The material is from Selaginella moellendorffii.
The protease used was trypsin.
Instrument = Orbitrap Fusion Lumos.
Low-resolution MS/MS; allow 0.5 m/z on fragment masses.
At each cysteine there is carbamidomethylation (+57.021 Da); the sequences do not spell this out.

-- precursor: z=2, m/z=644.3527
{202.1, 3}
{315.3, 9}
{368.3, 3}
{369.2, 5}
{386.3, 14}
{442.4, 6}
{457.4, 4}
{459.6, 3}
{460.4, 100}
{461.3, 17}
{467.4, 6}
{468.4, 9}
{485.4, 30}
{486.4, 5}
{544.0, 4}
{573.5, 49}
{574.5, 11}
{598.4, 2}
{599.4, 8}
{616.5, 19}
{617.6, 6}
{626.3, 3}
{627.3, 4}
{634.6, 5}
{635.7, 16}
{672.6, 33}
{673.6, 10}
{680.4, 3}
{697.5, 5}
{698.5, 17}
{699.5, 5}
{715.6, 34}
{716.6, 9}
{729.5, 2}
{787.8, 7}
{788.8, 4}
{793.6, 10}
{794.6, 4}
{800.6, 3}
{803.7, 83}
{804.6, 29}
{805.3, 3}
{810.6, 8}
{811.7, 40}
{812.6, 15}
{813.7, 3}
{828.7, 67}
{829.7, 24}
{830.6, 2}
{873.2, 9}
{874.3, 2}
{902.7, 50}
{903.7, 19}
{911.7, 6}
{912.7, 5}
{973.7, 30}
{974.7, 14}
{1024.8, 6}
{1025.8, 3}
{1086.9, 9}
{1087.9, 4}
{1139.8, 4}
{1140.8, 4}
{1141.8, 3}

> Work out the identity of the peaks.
[(460.4, "y4"), (573.5, "y5 +I"), (672.6, "y6 +V"), (803.7, "y7 +M"), (902.7, "y8 +V"), (973.7, "y9 +A"), (1086.9, "y10 +L"), (544.0, "y10^2"), (202.1, "b2 +SN"), (315.3, "b3 +L"), (386.3, "b4 +A"), (485.4, "b5 +V"), (616.5, "b6 +M"), (715.6, "b7 +V"), (828.7, "b8 +I"), (1141.8, "b11 +PTD"), (442.4, "y4-H2O"), (368.3, "b4-H2O"), (369.2, "b4-NH3"), (467.4, "b5-H2O"), (468.4, "b5-NH3"), (598.4, "b6-H2O"), (599.4, "b6-NH3"), (697.5, "b7-H2O"), (698.5, "b7-NH3"), (810.6, "b8-H2O"), (457.4, "a5"), (800.6, "a8"), (635.7, "p-H2O^2"), (461.3, "y4 13C"), (486.4, "b5 13C"), (574.5, "y5 13C"), (617.6, "b6 13C"), (673.6, "y6 13C"), (699.5, "b7-NH3 13C"), (716.6, "b7 13C"), (804.6, "y7 13C"), (829.7, "b8 13C"), (903.7, "y8 13C"), (974.7, "y9 13C"), (1087.9, "y10 13C")]

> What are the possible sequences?
SNLAVMVIPTDK (confidence 0.99)

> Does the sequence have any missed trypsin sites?
Missed cleavages: none.